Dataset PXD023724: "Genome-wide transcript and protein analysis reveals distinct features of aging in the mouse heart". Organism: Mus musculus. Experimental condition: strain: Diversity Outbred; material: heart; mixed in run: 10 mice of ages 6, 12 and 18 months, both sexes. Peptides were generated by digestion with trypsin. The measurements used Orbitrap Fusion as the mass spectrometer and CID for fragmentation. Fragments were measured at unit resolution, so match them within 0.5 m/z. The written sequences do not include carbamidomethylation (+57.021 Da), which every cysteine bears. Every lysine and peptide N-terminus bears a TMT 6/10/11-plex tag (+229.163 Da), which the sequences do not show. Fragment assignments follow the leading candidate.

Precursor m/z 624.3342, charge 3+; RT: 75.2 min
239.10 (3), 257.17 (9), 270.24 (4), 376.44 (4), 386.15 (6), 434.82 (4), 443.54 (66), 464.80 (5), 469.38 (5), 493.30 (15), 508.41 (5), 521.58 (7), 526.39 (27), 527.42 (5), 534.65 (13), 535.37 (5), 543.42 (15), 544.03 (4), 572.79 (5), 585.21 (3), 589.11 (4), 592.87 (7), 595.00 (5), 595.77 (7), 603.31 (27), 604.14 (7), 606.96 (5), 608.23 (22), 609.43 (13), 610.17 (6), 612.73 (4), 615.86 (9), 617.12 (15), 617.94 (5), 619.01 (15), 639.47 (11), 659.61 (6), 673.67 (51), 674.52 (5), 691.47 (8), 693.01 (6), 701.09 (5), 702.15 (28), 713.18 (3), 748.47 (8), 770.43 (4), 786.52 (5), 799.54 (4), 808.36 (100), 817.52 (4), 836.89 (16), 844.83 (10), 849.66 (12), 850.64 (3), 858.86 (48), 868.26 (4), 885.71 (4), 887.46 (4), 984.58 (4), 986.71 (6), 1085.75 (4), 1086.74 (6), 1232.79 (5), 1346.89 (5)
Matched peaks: 257.17: y2 | 443.54: b6++ | 469.38: y4 | 508.41: y5-H2O | 526.39: y5 | 527.42: y5 isotope | 534.65: b8-H2O++ | 543.42: b8++ | 608.23: b9-H2O++ | 615.86: y11++ | 617.12: b9++ | 639.47: y6 | 673.67: b10++ | 702.15: b11++ | 786.52: y7 | 808.36: b13++ | 849.66: b14-H2O++ | 858.86: b14++ | 885.71: b6 | 887.46: y8 | 984.58: b7 | 986.71: y9 | 1085.75: b8 | 1232.79: b9
First choice: RLAAEDVTFIGPDTH (prob. 0.99)
Modified residues: only the fixed ones; Bonds covered: 9 of 14; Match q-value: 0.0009; Protein: Propionyl-CoA carboxylase alpha chain, mitochondrial (Pcca, Q91ZA3); Location: 151-165; Protein's organism: Mus musculus; Specificity: one end was not made by the enzyme